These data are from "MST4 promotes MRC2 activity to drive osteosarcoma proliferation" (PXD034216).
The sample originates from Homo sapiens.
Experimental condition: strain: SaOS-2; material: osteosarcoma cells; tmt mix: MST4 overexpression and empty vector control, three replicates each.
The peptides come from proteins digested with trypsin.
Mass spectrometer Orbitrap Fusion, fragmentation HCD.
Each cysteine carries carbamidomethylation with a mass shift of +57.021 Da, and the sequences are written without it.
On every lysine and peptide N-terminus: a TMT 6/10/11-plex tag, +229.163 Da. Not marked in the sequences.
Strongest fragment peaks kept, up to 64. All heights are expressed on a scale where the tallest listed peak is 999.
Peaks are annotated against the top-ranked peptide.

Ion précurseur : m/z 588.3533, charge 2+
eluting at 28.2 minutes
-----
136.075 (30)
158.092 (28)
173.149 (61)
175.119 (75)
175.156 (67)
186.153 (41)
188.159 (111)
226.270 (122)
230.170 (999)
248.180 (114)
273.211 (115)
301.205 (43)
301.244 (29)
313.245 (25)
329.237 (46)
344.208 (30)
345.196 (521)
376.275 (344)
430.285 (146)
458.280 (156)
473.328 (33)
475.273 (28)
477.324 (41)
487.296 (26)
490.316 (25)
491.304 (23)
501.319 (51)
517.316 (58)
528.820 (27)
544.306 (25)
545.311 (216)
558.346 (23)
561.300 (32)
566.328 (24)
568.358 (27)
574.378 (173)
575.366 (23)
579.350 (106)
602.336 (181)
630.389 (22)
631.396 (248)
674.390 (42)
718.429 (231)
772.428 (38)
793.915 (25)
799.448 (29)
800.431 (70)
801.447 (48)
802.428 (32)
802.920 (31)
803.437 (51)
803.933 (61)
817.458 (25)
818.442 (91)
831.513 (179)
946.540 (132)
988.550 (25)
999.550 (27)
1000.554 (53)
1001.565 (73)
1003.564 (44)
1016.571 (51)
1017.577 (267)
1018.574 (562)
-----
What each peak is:
230.170	intact tag
345.196	b1
376.275	y1
430.285	a2
458.280	b2
477.324	y2
517.316	a3
545.311	b3
574.378	y3
579.350	p-H2O^2+
602.336	b4
631.396	y4
718.429	y5
800.431	b6
831.513	y6
First choice: DLSGPTK (almost certain)
Chemical formula: C46[13C]8H92N10[15N]2O16
Monoisotopic mass: 1174.6963 Da
Intensity explained: 55%
Bond coverage: 6 of 6
Source protein: Zinc finger protein 592 (ZNF592, Q92610)
Location: 310-316
Organism: Homo sapiens
Measured neutral mass: 1174.692 Da
Residues the ladder does not order: none